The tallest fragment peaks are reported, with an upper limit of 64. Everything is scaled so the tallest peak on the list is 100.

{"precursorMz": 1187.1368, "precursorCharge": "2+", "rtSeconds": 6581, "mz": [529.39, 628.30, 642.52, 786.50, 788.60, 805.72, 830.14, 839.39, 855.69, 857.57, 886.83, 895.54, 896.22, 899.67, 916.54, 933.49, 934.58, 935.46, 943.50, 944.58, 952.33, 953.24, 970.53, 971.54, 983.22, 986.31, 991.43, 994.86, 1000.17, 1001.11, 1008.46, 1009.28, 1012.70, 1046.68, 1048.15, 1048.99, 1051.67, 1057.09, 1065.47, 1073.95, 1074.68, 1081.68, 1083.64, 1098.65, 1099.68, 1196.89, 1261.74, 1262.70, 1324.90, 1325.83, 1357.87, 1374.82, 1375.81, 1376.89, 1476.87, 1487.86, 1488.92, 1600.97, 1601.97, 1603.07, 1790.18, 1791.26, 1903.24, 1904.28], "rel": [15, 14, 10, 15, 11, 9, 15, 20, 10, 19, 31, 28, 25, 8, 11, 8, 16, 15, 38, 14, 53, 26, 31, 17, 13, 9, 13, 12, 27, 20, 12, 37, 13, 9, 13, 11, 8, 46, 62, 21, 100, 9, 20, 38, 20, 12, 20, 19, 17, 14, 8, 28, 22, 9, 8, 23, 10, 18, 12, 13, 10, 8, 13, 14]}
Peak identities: 886.83 y8, 1012.70 b10, 1083.64 b11, 1196.89 b12, 1324.90 b13, 1487.86 b14, 1600.97 b15, 1903.24 b18, 952.33 b18²⁺, 1325.83 b13 M+1, 1488.92 b14 M+1, 1601.97 b15 M+1, 1904.28 b18 M+1
Proposed sequence: LIPSNSNKGTALQYITSNILPE
Confidence: highly likely
Modifications: none | Molecular formula: C105H173N27O35 | Calculated monoisotopic mass: 2372.2587 Da | Mass error: +0.1 ppm | Intensity explained: 20% | Bond coverage: 7 of 21 | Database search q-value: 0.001 | Protein match: Uncharacterized hydrolase C25B8.12c (SPAC25B8.12c, Q9UTA6) | Residues: 209-230 | Species: Schizosaccharomyces pombe | Precursor neutral mass: 2372.259 Da | Order not fixed by the main ion series: L1-T10, T16-N18, I19-E22

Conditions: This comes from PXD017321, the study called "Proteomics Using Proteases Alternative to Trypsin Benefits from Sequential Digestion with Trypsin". Biological source: Schizosaccharomyces pombe OY26. Sample details: strain: oy26; material: whole cell lysate; extract: in-gel digest with GluC. The protein sample was treated with Glu-C for digestion. Peptides were fragmented with CID and the spectra were recorded on LTQ Orbitrap Elite. The fragment scans are low resolution (about ±0.5 m/z).